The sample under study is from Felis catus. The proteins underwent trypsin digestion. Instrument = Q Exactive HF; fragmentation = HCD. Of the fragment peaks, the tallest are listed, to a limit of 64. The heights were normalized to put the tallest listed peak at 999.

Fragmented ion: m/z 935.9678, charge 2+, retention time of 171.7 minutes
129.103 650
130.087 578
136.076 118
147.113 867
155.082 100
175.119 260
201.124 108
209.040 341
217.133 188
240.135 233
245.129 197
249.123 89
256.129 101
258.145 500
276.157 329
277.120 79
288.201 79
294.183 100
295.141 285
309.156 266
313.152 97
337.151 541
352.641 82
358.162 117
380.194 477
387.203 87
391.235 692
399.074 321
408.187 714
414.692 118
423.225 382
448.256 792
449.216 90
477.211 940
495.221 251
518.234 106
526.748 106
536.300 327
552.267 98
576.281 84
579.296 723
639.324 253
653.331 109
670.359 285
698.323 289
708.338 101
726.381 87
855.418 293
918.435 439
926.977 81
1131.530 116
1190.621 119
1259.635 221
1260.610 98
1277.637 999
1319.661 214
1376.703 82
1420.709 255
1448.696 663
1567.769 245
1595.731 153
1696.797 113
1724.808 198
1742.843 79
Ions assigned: y1-H2O+ 129.103 | y1-NH3+ 130.087 | y1+ 147.113 | a2+ 155.082 | int. EF-CO 249.123 | int. PAS 256.129 | y2-H2O+ 258.145 | y2+ 276.157 | int. EF 277.120 | a4+ 309.156 | int. GPAS 313.152 | b4+ 337.151 | a5+ 380.194 | int. RTE 387.203 | b5+ 408.187 | y3+ 423.225 | b6-H2O+ 477.211 | b6+ 495.221 | y4+ 552.267 | b7-H2O+ 576.281 | y10++ 639.324 | int. PLRTEE 726.381 | b12+ 1190.621 | y10-H2O+ 1259.635 | y10-NH3+ 1260.610 | y10+ 1277.637 | b13+ 1319.661 | y11+ 1376.703 | a14+ 1420.709 | b14+ 1448.696 | b16+ 1724.808 | y16-NH3+ 1742.843
Possible identities:
  (pyro)-QAGPASVPLRTEEEFEK - 99%
Molecular formula: C82H127N21O29
Mass error: +5.4 ppm
Explained intensity: 58%
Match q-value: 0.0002
Protein's organism: Felis catus